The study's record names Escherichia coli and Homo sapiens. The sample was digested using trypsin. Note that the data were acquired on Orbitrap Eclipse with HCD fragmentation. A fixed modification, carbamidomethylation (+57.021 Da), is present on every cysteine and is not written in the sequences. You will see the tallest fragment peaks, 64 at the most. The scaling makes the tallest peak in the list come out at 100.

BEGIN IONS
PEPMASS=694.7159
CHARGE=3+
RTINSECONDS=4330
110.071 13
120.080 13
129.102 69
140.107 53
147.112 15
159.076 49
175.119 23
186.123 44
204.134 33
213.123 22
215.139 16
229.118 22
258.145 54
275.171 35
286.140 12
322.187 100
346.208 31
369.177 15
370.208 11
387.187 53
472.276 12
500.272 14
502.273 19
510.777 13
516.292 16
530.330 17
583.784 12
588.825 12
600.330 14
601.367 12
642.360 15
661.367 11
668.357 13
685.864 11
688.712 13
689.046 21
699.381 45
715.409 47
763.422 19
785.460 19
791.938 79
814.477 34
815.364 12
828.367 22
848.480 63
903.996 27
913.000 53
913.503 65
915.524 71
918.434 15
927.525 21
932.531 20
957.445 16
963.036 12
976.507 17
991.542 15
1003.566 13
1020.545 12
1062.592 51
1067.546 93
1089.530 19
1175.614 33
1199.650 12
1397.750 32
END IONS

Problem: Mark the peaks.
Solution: y1 147.11, y2 204.13, y3 275.17, y4 346.21, y5 530.33, y6 601.37, y7 715.41, y8 814.48, y9 915.52, y10 1062.59, y11 1199.65, y11 2+ 600.33, y13 1397.75, y13 2+ 699.38, y14 2+ 763.42, y15 2+ 791.94, y16 2+ 848.48, y17 2+ 913.00, b2 159.08, b3 258.15, b4 387.19, b5 500.27, b10 1020.55, b10 2+ 510.78, y1-H2O 129.10, y2-H2O 186.12, y17-H2O 2+ 904.00, b4-H2O 369.18, b7-NH3 668.36, a5 472.28, precursor-H2O 3+ 688.71, precursor-NH3 3+ 689.05, int VE 229.12, int GVE 286.14, int NAK[+56.0262] 370.21, immonium H 110.07, immonium F 120.08, y17 2+ 13C 913.50

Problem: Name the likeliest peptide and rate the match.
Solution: TGVELGKPTHFTVNAK[+56.0262]AAGK
Assignment confidence: 0.90

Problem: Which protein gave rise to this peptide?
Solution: Filamin-A (FLNA, P21333, Homo sapiens), residues 885 to 904.

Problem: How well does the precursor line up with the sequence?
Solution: Theoretical m/z = 694.7163, thus error = -0.5 ppm.

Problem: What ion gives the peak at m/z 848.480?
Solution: Assignment for m/z 848.480: y16 2+, i.e. the last 16 residues (LGKPTHFTVNAKAAGK), charge 2+.